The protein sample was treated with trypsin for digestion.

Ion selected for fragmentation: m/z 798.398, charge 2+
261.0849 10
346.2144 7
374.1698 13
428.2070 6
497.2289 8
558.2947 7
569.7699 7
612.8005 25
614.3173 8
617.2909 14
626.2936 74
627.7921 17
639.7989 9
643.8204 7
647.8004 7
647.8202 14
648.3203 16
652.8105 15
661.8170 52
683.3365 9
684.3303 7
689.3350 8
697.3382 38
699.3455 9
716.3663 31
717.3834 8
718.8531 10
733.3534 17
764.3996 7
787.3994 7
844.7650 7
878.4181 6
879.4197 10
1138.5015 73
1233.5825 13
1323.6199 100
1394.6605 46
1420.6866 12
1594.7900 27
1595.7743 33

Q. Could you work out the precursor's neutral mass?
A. Neutral mass = 2 × (m/z − 1.00728) = 1594.781 Da.

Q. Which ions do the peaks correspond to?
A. 717.3834 (y8), 261.0849 (b2 +ME), 374.1698 (b3 +L), 617.2909 (b5 +DK), 716.3663 (b6 +V), 879.4197 (b7 +Y), 1138.5015 (b10 +SGD), 626.2936 (b11 2+ +I), 661.8170 (b12 2+ +A), 697.3382 (b13 2+ +A), 699.3455 (b6-NH3), 1233.5825 (b11-H2O), 652.8105 (b12-H2O 2+)

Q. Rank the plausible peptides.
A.
  MELDKVYSGDIAAAI (very high)

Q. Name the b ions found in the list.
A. b2, b3, b5, b6, b7, b10, b11, b12 and b13.

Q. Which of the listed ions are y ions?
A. y8.

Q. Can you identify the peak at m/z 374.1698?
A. The ion b3 gives the peak at m/z 374.1698; it corresponds to the first 3 residues (MEL), charge 1+.

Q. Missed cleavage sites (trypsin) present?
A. 1; cleavage was missed after K5.